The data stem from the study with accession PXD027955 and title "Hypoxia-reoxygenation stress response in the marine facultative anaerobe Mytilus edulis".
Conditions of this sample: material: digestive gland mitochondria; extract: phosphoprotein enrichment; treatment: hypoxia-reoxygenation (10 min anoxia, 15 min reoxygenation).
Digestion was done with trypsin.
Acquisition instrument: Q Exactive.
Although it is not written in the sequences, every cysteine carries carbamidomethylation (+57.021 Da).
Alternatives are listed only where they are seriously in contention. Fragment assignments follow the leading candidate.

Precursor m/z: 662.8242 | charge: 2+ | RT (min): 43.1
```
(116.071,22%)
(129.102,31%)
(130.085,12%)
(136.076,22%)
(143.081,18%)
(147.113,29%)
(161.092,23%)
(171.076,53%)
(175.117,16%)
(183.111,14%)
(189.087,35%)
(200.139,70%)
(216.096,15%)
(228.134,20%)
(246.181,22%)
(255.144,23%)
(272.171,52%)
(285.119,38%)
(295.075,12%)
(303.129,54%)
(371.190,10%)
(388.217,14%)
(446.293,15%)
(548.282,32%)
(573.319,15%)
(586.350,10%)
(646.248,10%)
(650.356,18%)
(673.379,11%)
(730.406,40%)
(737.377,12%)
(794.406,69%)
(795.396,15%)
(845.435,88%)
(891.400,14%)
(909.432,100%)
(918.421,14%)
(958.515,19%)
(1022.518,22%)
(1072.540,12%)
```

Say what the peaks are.
y1 = 147.113, y2 = 246.181, y4 = 446.293, y6 = 650.356, y8 = 794.406, y9 = 909.432, y10 = 1022.518, b2 = 189.087, b3 = 303.129, y1-H2O = 129.102, y1-NH3 = 130.085, y8-CH4SO = 730.406, y9-CH4SO = 845.435, y10-CH4SO = 958.515, b2-H2O = 171.076, b3-H2O = 285.119, a2 = 161.092, internal NI-CO = 200.139, internal TN = 216.096, internal NI = 228.134

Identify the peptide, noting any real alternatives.
STNIDGSGM(+15.99)SIVK
ID confidence: 0.99
Alternative assignments: none

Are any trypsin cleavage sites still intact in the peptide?
None present.

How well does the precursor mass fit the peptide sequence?
Against the calculated m/z of 662.8243, the error is -0.1 ppm.

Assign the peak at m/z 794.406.
Assignment for m/z 794.406: y8, i.e. the last 8 residues (GSGMSIVK), charge 1+.

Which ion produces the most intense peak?
m/z: 909.432 | Ion: y9 | Description: the last 9 residues (DGSGMSIVK), charge 1+